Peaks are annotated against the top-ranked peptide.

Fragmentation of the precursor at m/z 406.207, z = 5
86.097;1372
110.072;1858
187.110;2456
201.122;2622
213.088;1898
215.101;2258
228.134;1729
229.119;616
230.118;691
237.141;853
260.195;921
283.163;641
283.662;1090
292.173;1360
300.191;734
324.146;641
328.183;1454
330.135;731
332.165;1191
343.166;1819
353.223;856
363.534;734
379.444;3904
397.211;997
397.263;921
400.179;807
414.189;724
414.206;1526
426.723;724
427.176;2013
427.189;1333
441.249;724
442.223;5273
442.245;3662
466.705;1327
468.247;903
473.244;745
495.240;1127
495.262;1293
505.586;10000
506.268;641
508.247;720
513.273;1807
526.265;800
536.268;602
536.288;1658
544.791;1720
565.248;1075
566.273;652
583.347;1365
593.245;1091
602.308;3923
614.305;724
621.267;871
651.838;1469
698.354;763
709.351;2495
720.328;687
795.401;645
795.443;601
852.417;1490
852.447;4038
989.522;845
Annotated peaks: y13+++ at 505.586, b4 at 442.223, y7 at 852.447, y10++ at 602.308, y12++ at 709.351, a2 at 187.110, b2 at 215.101, internal PD at 213.088, imm. H at 110.072, b5 at 513.273, internal IN at 228.134, y9++ at 544.791, y11++ at 651.838, b3 at 328.183, imm. L/I at 86.097, y4++ at 292.173, b5-H2O at 495.262, y4-NH3++ at 283.662, y2 at 260.195, y3 at 397.263, y5 at 698.354, a3 at 300.191, y7++ at 426.723, y6 at 795.401, internal WH at 324.146, internal DI at 229.119, y9-NH3++ at 536.268
Hits:
1) VDINAPDVDVHGPDWHLK (0.99)
Modified residues: none
Formula: C91H135N25O28
Cleavages seen: 14 of 17
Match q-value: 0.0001
Taxon: Homo sapiens
Neutral mass: 2025.999 Da
Order not shown by the fragments: V1-D2, V10-H11, L17-K18

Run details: Material from Homo sapiens was analysed. The protease used was trypsin. The instrument in this experiment was TripleTOF 5600.